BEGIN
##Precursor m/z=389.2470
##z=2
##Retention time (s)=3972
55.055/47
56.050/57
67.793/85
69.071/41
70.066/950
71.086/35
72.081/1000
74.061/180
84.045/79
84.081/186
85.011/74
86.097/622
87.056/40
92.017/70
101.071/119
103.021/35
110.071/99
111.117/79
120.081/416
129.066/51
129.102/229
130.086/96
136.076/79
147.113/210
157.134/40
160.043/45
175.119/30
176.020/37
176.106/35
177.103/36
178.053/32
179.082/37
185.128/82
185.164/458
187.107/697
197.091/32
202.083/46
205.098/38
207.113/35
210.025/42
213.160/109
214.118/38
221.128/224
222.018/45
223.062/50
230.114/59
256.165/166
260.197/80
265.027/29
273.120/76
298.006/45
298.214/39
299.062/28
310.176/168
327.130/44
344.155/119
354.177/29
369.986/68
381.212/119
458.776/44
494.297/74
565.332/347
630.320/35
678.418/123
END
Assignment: VLALAYK
Confidence: 99%
Other contenders: nothing close
Modifications: none | Theoretical neutral mass: 776.4796 Da | Precursor mass error: -0.2 ppm | Explained intensity: 46% | Cleavages seen: 6 of 6 | Precursor neutral mass: 776.479 Da | Order not shown by the fragments: none
Fragment ions: 147.11 is y1, 310.18 is y2, 381.21 is y3, 494.30 is y4, 565.33 is y5, 678.42 is y6, 213.16 is b2, 129.10 is y1-18, 130.09 is y1-17, 185.16 is a2, 256.17 is internal ALA, 298.21 is internal LAL, 72.08 is V immonium, 84.08 is K-17 immonium, 86.10 is L/I immonium, 136.08 is Y immonium

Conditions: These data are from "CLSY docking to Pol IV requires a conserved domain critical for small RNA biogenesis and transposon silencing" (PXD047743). Source species: Arabidopsis thaliana. Sample conditions: material: flowers, immunoprecipitated. Protease used: trypsin. The instrument was Q Exactive.